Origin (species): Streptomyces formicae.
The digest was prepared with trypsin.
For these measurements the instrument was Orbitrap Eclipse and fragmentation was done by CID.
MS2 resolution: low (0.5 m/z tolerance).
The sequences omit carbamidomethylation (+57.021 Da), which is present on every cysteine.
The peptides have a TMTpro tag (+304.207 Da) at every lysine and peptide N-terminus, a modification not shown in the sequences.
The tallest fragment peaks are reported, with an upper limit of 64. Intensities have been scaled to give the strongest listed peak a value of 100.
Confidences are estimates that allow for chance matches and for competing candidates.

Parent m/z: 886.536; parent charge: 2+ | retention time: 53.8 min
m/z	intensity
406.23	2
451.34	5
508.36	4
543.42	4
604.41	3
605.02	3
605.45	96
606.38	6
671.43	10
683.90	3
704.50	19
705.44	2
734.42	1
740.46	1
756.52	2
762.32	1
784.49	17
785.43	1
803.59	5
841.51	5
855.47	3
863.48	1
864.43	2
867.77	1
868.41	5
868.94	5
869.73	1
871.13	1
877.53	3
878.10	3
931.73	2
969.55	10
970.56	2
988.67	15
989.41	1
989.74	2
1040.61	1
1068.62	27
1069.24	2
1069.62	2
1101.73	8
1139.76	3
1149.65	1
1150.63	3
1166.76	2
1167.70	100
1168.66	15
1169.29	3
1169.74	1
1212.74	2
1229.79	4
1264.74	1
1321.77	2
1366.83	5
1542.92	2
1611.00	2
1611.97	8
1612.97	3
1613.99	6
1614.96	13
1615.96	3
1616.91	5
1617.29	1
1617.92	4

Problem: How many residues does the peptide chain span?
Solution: Number of residues: 11.

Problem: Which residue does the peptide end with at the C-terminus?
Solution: Lysine (K)

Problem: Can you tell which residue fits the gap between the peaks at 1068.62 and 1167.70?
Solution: Spacing 99.08 -> valine (V), residue mass 99.07.

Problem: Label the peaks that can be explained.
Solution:
451.34	y1
508.36	y2
605.45	y3
704.50	y4
803.59	y5
988.67	y7
1101.73	y8
1229.79	y9
1366.83	y10
683.90	y10++
543.42	b2
671.43	b3
784.49	b4
841.51	b5
969.55	b6
1068.62	b7
1167.70	b8
1264.74	b9
1321.77	b10
1150.63	b8-NH3
1139.76	a8
877.53	precursor-H2O++
606.38	y3 13C
705.44	y4 13C
785.43	b4 13C
970.56	b6 13C
1168.66	b8 13C

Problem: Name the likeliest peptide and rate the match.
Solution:
* THQIGQVVPGK (confidence 99%)